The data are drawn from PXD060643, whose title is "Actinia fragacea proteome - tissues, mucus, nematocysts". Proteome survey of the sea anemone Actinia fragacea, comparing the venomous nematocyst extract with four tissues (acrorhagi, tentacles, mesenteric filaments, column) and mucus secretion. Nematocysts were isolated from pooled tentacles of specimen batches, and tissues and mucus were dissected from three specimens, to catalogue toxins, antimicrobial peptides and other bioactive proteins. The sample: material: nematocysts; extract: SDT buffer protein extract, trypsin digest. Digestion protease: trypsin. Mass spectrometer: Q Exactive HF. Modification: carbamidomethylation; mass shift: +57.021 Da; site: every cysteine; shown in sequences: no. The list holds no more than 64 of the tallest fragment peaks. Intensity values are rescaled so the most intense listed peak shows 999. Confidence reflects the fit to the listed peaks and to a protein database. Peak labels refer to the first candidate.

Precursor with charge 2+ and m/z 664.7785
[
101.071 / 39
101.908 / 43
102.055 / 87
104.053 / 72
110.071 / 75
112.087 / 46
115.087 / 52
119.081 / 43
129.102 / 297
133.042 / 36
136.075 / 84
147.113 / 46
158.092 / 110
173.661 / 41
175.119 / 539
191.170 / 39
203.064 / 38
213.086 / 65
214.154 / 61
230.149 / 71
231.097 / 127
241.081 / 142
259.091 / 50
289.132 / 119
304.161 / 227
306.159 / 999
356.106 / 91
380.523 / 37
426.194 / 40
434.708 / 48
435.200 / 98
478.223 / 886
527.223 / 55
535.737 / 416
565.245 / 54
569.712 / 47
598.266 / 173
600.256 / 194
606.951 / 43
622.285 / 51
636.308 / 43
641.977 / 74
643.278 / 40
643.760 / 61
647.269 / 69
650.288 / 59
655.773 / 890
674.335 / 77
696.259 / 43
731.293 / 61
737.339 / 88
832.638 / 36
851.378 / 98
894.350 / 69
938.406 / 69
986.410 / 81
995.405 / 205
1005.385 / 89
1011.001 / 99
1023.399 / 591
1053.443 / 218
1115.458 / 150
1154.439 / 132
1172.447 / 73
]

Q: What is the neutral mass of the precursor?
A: It is 1327.542 Da, since (m/z − 1.00728) × 2 gives that value.

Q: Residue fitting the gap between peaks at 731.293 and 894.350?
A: The spacing of 163.057 matches tyrosine (Y), whose residue mass is 163.063.

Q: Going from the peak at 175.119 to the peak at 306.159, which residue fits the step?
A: Subtraction gives 131.040, which matches the residue mass of methionine (M) (131.040).

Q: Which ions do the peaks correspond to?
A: 175.119 y1; 306.159 y2; 435.200 y3; 598.266 y4; 434.708 y6^2; 478.223 y7^2; 535.737 y8^2; 600.256 y9^2; 259.091 b2; 731.293 b6; 894.350 b7; 1023.399 b8; 1154.439 b9; 158.092 y1-NH3; 289.132 y2-NH3; 737.339 y5-NH3; 851.378 y6-NH3; 426.194 y6-NH3^2; 938.406 y7-NH3; 1053.443 y8-NH3; 527.223 y8-NH3^2; 241.081 b2-H2O; 356.106 b3-H2O; 1005.385 b8-H2O; 102.055 a1; 231.097 a2; 995.405 a8; 655.773 precursor-H2O^2; 203.064 int(DS); 104.053 immonium M; 112.087 immonium R-NH3; 136.075 immonium Y

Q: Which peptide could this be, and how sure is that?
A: {"EEDSNRYEMR": 0.99}